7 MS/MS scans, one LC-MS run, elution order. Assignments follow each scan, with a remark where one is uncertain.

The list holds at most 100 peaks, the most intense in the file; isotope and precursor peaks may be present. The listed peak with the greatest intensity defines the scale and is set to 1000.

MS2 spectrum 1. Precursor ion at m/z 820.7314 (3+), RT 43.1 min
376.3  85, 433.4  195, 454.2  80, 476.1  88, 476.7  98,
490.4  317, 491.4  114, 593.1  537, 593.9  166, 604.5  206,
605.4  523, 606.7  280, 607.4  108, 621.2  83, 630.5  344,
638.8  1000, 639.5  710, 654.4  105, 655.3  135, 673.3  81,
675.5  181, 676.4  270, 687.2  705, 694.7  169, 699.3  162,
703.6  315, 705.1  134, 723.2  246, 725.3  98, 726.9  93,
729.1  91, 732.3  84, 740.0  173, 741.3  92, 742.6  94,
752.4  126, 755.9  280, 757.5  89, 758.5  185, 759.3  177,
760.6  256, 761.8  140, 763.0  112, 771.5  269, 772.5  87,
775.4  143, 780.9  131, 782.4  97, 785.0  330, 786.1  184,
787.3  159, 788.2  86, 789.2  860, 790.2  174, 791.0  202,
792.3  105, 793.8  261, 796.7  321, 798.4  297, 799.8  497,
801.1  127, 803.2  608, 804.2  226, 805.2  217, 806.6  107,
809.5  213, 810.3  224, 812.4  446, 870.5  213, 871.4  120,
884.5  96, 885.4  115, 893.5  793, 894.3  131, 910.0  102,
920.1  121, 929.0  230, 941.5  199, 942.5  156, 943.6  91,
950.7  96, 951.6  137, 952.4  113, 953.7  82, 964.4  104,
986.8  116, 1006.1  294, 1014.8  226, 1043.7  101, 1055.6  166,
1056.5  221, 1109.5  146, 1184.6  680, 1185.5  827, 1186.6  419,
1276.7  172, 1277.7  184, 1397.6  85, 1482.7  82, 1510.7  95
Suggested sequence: (+229.16)-SSSYSEAN(+0.98)EPDLQM(+15.99)ANGGK(+229.16) - probable, 85%; else none of these - unlikely, 15%
Mass error: +8.0 ppm; Protein: Disabled homolog 2-interacting protein (DAB2IP, Q5VWQ8); Observed mass: 2459.172 Da
Annotation: 638.8 is y10++, 1185.5 is b9, 893.5 is b14++, 593.1 is b9++, 1186.6 is b9 13C, 490.4 is y3, 755.9 is b12++, 760.6 is y12++, 929.0 is b15++, 1056.5 is b8, 870.5 is b6, 604.5 is y4, 941.5 is b7, 433.4 is y2, 675.5 is y5, 699.3 is b11++, 871.4 is b6 13C, 654.4 is b4, 1510.7 is b12, 741.3 is b5, 1397.6 is b11, 376.3 is y1

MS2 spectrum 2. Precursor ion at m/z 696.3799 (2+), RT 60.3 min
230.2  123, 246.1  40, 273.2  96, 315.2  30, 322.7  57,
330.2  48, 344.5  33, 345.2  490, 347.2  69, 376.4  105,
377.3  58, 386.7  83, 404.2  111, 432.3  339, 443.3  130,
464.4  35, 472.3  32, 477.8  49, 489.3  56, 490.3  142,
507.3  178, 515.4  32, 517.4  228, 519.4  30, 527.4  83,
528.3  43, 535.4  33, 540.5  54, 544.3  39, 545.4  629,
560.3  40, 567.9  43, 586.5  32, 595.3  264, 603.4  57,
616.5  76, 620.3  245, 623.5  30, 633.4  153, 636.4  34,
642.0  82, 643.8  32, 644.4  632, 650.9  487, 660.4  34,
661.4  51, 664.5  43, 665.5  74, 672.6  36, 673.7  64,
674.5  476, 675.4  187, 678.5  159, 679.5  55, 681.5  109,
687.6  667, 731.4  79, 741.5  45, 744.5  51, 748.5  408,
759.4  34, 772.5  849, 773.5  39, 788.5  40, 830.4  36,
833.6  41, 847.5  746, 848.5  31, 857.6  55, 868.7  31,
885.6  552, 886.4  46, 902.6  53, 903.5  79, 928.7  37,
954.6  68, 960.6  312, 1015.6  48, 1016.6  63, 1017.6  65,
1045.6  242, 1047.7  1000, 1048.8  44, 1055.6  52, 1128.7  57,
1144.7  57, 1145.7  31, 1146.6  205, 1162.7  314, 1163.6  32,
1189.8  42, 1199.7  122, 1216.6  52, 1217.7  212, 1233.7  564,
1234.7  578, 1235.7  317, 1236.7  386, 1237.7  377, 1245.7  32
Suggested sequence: (+229.16)-DSIVQLC(+57.02)TAR - confident, 99%
Mass error: +0.8 ppm; Protein: cAMP-dependent protein kinase type I-alpha regulatory subunit (PRKAR1A, P10644); Observed mass: 1390.745 Da
Annotation: 1047.7 is y9, 772.5 is b5, 847.5 is y7, 687.6 is parent-H2O++, 644.4 is b4, 545.4 is b3, 885.6 is b6, 345.2 is b1, 748.5 is y6, 432.3 is b2, 960.6 is y8, 620.3 is y5, 1045.6 is b7, 517.4 is a3, 1217.7 is b9, 1146.6 is b8, 507.3 is y4, 490.3 is y4-NH3, 1199.7 is b9-H2O, 404.2 is a2, 527.4 is b3-H2O, 731.4 is y6-NH3, 616.5 is a4, 347.2 is y3, 1017.6 is a7, 1128.7 is b8-H2O, 603.4 is y5-NH3, 489.3 is y4-H2O, 857.6 is a6, 744.5 is a5, 330.2 is y3-NH3, 886.4 is b6 13C, 1048.8 is y9 13C, 246.1 is y2, 773.5 is b5 13C, 848.5 is y7 13C

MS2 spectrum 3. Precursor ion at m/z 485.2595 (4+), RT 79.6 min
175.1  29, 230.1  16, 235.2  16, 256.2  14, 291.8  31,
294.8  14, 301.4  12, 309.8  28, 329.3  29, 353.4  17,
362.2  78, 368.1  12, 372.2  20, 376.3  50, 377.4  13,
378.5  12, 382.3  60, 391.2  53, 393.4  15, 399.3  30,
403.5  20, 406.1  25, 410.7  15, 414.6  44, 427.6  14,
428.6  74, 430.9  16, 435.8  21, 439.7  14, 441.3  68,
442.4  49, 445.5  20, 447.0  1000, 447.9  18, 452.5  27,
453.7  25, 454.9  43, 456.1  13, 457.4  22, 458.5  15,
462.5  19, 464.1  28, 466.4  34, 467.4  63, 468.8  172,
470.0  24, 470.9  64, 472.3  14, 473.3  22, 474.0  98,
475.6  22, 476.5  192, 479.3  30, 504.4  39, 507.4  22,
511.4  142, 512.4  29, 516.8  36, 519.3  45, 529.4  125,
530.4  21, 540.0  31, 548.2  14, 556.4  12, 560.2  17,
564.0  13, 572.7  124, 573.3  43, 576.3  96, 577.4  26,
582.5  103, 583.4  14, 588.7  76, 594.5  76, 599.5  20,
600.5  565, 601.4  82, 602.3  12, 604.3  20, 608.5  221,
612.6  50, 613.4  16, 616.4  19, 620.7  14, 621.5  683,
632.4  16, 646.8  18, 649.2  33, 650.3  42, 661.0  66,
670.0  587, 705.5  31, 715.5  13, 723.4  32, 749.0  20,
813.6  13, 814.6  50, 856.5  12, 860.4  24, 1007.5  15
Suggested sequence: (+229.16)-VLSAPPHFHFGQTN(+0.98)R - likely, 80%; else (+229.16)-VLSAPPHFHFGQ(+0.98)TNR - unlikely, 15%
Protein: Elongation factor 1-gamma (EEF1G, P26641); Observed mass: 1937.009 Da
Annotation (best match): 447.0 is y11+++, 621.5 is y10++, 670.0 is y11++, 600.5 is b4, 608.5 is b9++, 511.4 is b3-H2O, 529.4 is b3, 572.7 is y9++, 582.5 is b4-H2O, 474.0 is b11+++, 576.3 is y5, 601.4 is b4 13C, 391.2 is y3, 519.3 is y4, 504.4 is y8++, 466.4 is b7++, 723.4 is y6, 540.0 is b8++, 329.3 is b1, 175.1 is y1, 512.4 is b3-H2O 13C, 577.4 is y5 13C, 860.4 is y7, 530.4 is b3 13C, 749.0 is y13++, 583.4 is b4-H2O 13C

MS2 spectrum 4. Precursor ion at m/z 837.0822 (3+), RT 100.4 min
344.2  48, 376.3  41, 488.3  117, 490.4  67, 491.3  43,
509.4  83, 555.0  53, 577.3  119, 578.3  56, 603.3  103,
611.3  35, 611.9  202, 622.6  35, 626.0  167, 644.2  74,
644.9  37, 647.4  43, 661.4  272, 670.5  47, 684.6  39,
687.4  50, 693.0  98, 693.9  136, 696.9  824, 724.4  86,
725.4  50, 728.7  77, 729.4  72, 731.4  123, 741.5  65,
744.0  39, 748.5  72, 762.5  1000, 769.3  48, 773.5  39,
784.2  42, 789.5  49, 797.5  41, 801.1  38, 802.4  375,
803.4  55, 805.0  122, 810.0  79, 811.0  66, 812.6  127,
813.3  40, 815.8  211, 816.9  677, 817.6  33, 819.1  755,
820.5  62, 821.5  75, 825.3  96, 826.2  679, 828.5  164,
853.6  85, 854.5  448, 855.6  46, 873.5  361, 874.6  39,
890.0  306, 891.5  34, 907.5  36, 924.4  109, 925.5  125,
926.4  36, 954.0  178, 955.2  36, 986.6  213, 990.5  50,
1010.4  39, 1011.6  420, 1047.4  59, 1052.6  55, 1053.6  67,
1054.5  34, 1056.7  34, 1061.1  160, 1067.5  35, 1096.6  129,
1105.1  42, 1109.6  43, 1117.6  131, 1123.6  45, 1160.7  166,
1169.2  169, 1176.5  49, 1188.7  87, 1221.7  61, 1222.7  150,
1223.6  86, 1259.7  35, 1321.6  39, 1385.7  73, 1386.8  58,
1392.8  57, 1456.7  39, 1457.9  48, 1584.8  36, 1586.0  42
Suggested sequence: (+229.16)-VYVADN(+0.98)C(+57.02)GLYAQAEM(+15.99)SNK(+229.16) selected as M+1 - likely, 70%; else (+229.16)-VYVADNC(+57.02)GLYAQAEM(+15.99)SNK(+229.16) selected as M+2 - unlikely, 5%; else none of these - unlikely, 25%
Observed mass: 2508.225 Da (M+1 peak)
Annotation (best match): 611.9 is b9++, 828.5 is b13++, 1222.7 is b9, 577.3 is y3, 924.4 is y6, 724.4 is y4, 1223.6 is b9 13C, 853.6 is y5, 1385.7 is b10, 490.4 is y2, 1386.8 is b10 13C, 578.3 is y3 13C, 725.4 is y4 13C, 1123.6 is y8, 1109.6 is b8, 1586.0 is b12 13C, 376.3 is y1, 1584.8 is b12

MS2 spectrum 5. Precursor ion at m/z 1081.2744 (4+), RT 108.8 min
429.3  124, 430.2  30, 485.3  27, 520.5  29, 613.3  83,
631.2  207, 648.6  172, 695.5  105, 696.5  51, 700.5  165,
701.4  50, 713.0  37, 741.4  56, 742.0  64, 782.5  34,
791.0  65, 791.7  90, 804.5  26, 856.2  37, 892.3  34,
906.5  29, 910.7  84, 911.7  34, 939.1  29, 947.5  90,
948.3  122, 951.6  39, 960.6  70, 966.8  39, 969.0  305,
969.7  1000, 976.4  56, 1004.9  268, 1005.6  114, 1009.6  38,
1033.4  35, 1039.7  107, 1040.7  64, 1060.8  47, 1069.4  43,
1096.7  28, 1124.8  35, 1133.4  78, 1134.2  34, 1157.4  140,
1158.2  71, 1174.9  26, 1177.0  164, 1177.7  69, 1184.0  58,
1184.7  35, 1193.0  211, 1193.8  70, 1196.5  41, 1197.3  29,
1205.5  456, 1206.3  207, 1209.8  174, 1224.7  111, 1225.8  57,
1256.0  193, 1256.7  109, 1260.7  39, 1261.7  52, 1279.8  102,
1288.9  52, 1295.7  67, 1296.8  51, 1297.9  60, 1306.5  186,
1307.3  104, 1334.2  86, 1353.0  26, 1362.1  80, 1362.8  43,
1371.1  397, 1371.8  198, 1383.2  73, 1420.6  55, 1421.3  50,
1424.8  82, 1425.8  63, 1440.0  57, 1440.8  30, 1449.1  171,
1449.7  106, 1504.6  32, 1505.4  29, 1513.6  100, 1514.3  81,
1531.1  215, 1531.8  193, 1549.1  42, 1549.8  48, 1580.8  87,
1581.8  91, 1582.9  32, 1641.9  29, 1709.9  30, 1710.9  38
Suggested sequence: (+229.16)-AQPSSPLEGQAEGVETTGSQ(+0.98)EAPGGGHSPSPPDQQPIYFR selected as M+1 - possible, 55%; else (+229.16)-AQPSSPLEGQAEGVETTGSQEAPGGGHSPSPPDQQ(+0.98)PIYFR selected as M+1 - unlikely, 10%; else (+229.16)-AQPSSPLEGQAEGVETTGSQEAPGGGHSPSPPDQ(+0.98)QPIYFR selected as M+1 - unlikely, 10%; else (+229.16)-AQPSSPLEGQAEGVETTGSQEAPGGGHSPSPPDQQPIYFR selected as M+2 - unlikely, 10%
Protein: Autophagy-related protein 2 homolog A (ATG2A, Q2TAZ0); Observed mass: 4321.068 Da (M+1 peak)
Annotation (best match): 1205.5 is y23++, 1371.1 is y26++, 969.0 is y18++, 1531.1 is b30++, 1193.0 is b22++, 631.2 is y10++, 1531.8 is y13, 1256.0 is y24++, 1306.5 is y25++, 648.6 is b11++, 1449.1 is y28++, 700.5 is b5, 1177.0 is y22++, 429.3 is b2, 1224.7 is b10, 1039.7 is b8, 695.5 is y5, 1513.6 is y29++, 1581.8 is b14 13C, 1580.8 is b14, 910.7 is b7, 1424.8 is b12, 1295.7 is b11, 1040.7 is b8 13C, 1425.8 is b12 13C, 1225.8 is b10 13C, 696.5 is y5 13C, 1296.8 is b11 13C, 701.4 is b5 13C, 951.6 is y7, 1260.7 is y10, 1710.9 is b15 13C, 911.7 is b7 13C, 1709.9 is b15, 430.2 is b2 13C, 1641.9 is y32++, 1096.7 is b9, 485.3 is y3

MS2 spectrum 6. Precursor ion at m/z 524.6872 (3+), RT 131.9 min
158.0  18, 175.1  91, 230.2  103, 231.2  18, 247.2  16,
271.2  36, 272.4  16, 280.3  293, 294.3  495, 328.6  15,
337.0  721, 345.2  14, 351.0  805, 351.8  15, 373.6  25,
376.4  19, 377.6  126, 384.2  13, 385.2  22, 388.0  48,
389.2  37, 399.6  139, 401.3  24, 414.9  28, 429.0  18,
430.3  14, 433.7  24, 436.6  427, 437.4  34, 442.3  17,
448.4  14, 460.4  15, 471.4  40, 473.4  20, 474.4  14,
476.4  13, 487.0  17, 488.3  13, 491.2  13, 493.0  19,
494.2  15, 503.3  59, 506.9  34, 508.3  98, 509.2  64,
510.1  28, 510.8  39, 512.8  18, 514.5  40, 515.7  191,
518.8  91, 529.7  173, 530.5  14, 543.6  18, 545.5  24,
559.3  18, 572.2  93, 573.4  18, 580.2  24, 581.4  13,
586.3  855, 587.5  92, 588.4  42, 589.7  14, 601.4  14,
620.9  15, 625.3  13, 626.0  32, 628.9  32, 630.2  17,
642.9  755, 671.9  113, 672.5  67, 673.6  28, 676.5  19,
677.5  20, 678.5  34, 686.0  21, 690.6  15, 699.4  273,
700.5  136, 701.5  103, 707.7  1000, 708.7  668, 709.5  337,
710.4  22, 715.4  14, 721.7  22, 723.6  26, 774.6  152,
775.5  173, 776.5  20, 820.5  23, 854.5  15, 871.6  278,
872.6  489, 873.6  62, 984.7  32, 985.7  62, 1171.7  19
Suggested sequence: (+229.16)-K(+229.16)LPPYIILR selected as M+1 - confident, 99%
Protein: Pogo transposable element with KRAB domain (POGK, Q9P215); Observed mass: 1571.040 Da (M+1 peak)
Annotation: 586.3 is b6++, 351.0 is b2++, 294.3 is b1++, 436.6 is y7++, 871.6 is y7, 699.4 is b8++, 529.7 is b5++, 774.6 is y6, 399.6 is b3++, 518.8 is parent-H2O+++, 175.1 is y1, 672.5 is a2, 388.0 is y6++, 514.5 is y4, 271.2 is y2-NH3, 984.7 is y8, 401.3 is y3, 677.5 is y5

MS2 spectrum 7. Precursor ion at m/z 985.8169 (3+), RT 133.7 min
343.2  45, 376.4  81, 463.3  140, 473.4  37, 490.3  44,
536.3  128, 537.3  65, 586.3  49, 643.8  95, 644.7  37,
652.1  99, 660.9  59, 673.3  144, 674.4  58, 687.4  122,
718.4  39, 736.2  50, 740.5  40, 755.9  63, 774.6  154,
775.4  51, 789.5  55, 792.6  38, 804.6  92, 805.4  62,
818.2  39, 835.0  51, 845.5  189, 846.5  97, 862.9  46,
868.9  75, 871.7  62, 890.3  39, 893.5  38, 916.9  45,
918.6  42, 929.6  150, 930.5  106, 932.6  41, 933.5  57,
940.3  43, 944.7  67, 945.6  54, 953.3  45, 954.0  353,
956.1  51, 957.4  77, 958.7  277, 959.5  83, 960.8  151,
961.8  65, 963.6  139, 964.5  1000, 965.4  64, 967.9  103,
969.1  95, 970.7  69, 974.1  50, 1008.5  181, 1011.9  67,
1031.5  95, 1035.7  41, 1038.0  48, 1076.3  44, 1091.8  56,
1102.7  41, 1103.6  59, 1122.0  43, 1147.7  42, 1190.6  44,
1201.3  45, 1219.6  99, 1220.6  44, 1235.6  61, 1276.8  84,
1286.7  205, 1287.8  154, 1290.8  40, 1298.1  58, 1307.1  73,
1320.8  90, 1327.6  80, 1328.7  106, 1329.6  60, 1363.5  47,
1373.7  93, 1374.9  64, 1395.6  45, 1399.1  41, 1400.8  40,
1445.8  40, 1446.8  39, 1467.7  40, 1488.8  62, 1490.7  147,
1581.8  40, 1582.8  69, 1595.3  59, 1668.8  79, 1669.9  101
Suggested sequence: (+229.16)-IM(+15.99)WQETGQTFNSPSAWATHC(+57.02)K(+229.16) selected as M+1 - probable, 90%; else (+229.16)-IM(+15.99)WQETGQTFN(+0.98)SPSAWATHC(+57.02)K(+229.16) - unlikely, 10%
Protein: MPN domain-containing protein (MPND, Q8N594); Observed mass: 2954.429 Da (M+1 peak)
Annotation (best match): 1286.7 is y9, 845.5 is y5, 774.6 is y4, 1287.8 is y9 13C, 960.8 is y15++, 673.3 is y3, 536.3 is y2, 687.4 is y10++, 1669.9 is b12 13C, 1219.6 is b8, 846.5 is y5 13C, 643.8 is y9++, 1031.5 is y6, 1373.7 is y10, 804.6 is b4, 1320.8 is b9, 376.4 is y1, 1668.8 is b12, 674.4 is y3 13C, 933.5 is b5, 835.0 is b12++, 775.4 is y4 13C, 343.2 is b1, 490.3 is b2, 1220.6 is b8 13C, 932.6 is y14++, 1581.8 is b11, 1467.7 is b10

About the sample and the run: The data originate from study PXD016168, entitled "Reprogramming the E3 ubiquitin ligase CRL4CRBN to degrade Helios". In terms of species, the sample is from Homo sapiens. Recorded for this sample: run type: fraction series; strain: Jurkat; material: cells; health: T-cell acute lymphoblastic leukemia cell line; time: 4 hours; tmt channels: vehicle (DMSO) x3, ALV1 1 µM, ALV2 1 µM; fraction: 22. The peptides come from proteins digested with trypsin. Fragment spectra were generated by CID and measured on Orbitrap Fusion Lumos. Low-resolution MS/MS; allow 0.5 m/z on fragment masses.